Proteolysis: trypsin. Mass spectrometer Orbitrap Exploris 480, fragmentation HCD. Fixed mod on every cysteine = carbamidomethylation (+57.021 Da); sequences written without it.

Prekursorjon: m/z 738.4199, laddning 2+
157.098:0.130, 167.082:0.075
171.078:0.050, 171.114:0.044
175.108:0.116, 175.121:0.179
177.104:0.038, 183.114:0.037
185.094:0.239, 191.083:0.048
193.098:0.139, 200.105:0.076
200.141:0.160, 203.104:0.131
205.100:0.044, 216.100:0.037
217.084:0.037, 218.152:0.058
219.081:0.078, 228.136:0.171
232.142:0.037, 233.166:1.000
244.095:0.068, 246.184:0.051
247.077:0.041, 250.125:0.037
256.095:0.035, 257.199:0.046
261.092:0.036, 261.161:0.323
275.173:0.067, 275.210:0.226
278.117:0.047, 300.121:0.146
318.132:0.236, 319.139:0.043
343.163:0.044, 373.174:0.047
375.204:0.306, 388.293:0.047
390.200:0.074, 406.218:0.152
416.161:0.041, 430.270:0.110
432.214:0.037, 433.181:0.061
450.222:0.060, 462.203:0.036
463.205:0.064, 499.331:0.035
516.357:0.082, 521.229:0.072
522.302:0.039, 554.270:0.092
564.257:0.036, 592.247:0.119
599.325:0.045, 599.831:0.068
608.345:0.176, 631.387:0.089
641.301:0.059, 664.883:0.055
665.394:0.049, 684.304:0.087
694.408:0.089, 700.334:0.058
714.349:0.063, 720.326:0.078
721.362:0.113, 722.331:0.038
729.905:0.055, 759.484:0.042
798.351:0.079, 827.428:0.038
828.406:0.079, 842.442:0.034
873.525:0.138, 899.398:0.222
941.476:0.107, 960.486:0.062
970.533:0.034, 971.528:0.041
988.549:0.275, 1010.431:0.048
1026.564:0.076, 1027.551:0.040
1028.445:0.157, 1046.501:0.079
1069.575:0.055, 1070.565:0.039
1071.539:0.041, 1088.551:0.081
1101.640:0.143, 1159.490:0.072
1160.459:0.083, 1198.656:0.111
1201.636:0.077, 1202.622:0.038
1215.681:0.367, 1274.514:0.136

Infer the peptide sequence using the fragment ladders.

At charge 2+, a precursor m/z of 738.4199 gives a neutral mass of 1474.825 Da.

Start at 19.018 (water plus a proton) and follow the y series from the C-terminus:
y2 275.210: +256.192 = a mass that would fit K + K
y3 388.293: +113.083 = L/I
y4 516.357: +128.064 = Q
y5 631.387: +115.030 = D
y6 759.484: +128.097 = K
y7 873.525: +114.041 = N
y8 988.549: +115.024 = D
y9 1101.640: +113.091 = L/I
y10 1215.681: +114.041 = N
Mass difference, last y ion to MH+: 260.15 = possibly F + L/I (order not shown)

b series read N-terminus first; origin at a proton (1.007):
b2 261.161: +260.154 = possibly F + L/I (order not shown)
b3 375.204: +114.043 = N
b(n) 960.486: +585.282 = a gap (residues unknown)
b(n) 1088.551: +128.065 = Q
b(n) 1201.636: +113.085 = L/I
Whole peptide (MH+, less water) minus the last b ion: 256.19 = a mass that would fit K + K

Sequence with mass gaps: [gap 260.154]NLDNKDQL[gap 256.192]. I and L are not distinguished.

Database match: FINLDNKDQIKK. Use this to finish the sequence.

260.154 Da is FI, whose residues add up to 260.152.
256.192 Da is KK, whose residues add up to 256.190.
Total: 1474.814 Da calculated, 1474.825 Da from the precursor.

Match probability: 0.99
Identified fragments: IN-CO internal 200.141, DQ-CO internal 216.100, IN internal 228.136, a2 233.166, DQ internal 244.095, y2-H2O 257.199, b2 261.161, y2 275.210, NLD internal 343.163, b3 375.204, y3 388.293, y4-NH3 499.331, y4 516.357, y10-NH3^2 599.831, y10^2 608.345, y5 631.387, y11^2 664.883, b6-NH3 700.334, parent-NH3^2 729.905, y6 759.484, y7 873.525, b8 960.486, y8-H2O 970.533, y8-NH3 971.528, y8 988.549, b9-NH3 1071.539, b9 1088.551, y9 1101.640, y10-NH3 1198.656, b10 1201.636, y10 1215.681